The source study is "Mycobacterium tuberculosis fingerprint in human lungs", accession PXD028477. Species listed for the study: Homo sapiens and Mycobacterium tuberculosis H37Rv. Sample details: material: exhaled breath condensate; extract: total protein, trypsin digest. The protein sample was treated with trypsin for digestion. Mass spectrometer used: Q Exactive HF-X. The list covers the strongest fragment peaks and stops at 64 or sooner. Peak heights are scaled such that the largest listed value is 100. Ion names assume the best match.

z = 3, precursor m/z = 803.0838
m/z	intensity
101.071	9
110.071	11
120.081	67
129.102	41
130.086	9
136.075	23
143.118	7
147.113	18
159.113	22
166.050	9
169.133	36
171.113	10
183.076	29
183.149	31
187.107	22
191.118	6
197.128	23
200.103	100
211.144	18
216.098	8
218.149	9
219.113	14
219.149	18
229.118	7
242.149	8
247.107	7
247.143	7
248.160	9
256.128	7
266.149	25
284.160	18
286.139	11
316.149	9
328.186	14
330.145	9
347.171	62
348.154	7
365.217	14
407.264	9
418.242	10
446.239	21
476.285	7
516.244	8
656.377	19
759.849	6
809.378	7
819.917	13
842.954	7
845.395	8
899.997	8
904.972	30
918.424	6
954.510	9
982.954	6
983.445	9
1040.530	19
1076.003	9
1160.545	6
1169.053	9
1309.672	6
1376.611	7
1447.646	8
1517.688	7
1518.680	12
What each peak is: nothing assigned
Proposed peptides: no confident match
Observed mass: 2406.230 Da